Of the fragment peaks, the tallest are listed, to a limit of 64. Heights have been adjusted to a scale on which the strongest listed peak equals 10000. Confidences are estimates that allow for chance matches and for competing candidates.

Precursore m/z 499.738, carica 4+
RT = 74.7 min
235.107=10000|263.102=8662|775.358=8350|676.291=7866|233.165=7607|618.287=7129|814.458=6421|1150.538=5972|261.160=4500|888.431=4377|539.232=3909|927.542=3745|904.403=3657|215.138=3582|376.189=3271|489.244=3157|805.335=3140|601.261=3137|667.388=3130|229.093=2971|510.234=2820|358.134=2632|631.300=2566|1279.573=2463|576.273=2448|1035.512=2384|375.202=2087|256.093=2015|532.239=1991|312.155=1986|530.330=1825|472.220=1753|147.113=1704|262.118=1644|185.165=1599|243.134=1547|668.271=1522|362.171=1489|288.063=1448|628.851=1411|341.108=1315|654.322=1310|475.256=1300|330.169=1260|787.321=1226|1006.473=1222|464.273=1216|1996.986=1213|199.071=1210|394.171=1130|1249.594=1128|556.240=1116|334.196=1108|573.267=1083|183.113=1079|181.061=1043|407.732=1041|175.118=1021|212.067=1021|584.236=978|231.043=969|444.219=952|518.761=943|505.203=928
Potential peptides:
* LFNNEVDFIVHC(gsh)LK, 85%
Modified residues: glutathionylation on C12; Elemental formula: C88H134N22O27S2; Share of listed intensity explained: 31%; Bonds covered: 9 of 13; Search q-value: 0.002; Protein: Porphobilinogen deaminase (SMACR_07975, A0A8S8ZMP3); Species: Sordaria macrospora; Observed mass: 1994.923 Da; Order not shown by the fragments: L1-F2, D7-I9, C12-L13
Peaks accounted for:
- y1, 147.11
- a2, 233.17
- b2, 261.16
- internal-NNE, 358.13
- internal-VDF, 362.17
- b3, 375.20
- internal-DFI, 376.19
- b4-NH3, 472.22
- internal-VDFI, 475.26
- b4, 489.24
- internal-FNNE, 505.20
- b5-NH3, 601.26
- b5, 618.29
- y3, 668.27
- y4-H2O, 787.32
- y4, 805.34
- y5, 904.40
- y8, 1279.57

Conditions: The sample material stems from Sordaria macrospora. The sample: strain: R19027 (wild type); genotype: wild type; genome: PRJNA391581; material: mycelium; time: 7 days; medium: BMM liquid medium; method: trypsin digestion, pH 8. Proteins were digested with trypsin.